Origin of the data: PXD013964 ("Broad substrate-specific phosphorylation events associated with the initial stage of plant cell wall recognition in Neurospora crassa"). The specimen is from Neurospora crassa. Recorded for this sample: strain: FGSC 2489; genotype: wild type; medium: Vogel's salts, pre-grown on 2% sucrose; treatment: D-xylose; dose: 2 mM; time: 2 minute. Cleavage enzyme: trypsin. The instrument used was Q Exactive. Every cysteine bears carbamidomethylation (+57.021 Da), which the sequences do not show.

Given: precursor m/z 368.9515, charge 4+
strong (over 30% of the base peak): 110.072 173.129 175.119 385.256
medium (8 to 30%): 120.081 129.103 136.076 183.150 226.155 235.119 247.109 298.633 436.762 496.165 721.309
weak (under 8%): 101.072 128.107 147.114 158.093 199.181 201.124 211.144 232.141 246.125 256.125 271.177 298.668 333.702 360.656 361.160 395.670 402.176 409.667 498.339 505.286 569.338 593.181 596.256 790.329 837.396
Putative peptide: [Gln->pyro-Glu]-QYAGHGLQHLPLR (confidence 90%)
Mods: cyclisation to pyroglutamate on the N-terminus
Share of listed intensity explained: 45%
Species: Neurospora crassa
Precursor neutral mass: 1471.777 Da
Peaks accounted for:
imm. H 110.072
y3 385.256
y1 175.119
imm. Y 136.076
int LP-CO 183.150
a2 247.109
imm. Q 101.072
y1-NH3 158.093
y4 498.339
int LP 211.144
y2-NH3 271.177